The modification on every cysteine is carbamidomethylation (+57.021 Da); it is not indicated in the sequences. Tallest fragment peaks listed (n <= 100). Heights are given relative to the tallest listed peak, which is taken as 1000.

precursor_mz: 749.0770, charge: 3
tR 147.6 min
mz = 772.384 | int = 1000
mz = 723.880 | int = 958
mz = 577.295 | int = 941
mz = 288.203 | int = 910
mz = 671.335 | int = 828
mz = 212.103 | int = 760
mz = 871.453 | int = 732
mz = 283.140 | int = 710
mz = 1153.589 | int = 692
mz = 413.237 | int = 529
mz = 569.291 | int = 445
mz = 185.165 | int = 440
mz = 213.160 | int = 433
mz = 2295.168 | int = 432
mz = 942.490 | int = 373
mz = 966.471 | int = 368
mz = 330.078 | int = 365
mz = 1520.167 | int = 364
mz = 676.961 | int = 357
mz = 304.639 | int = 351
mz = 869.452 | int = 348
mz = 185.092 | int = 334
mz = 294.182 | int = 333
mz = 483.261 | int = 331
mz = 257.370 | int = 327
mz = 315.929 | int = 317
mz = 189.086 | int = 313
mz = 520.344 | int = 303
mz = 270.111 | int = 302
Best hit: VLEAVLSSPPVPNAVTPSNPEK [90%]
Mods: none
Calculated mass: 2244.2002 Da
Cleavages seen: 8 of 21
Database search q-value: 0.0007
Species: Physcomitrium patens
Measured neutral mass: 2244.209 Da
Stretches of unproven order: V1-L2, E3-A4, V5-S8, P9-V11, P12-N13, P17-K22
Explained peaks: 772.384 y(7) | 723.880 y(14)²⁺ | 577.295 y(11)²⁺ | 671.335 y(6) | 212.103 int PN | 871.453 y(8) | 283.140 int PNA | 1153.589 y(11) | 413.237 b(4) | 185.165 a(2) | 213.160 b(2) | 942.490 y(9) | 185.092 int SP | 294.182 int PPV

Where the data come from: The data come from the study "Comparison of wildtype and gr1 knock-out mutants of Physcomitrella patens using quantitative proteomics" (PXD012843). Biological source: Physcomitrium patens. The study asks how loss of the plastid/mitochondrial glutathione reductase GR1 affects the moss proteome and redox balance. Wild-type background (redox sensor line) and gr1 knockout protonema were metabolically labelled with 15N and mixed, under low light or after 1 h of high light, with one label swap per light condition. Sample conditions: material: protonema; treatment: high light; time: 1 h; mixed genotypes: wild type background (plastid roGFP2 sensor line) and gr1 knockout. Digestion was done with trypsin. Acquired on Q Exactive with HCD.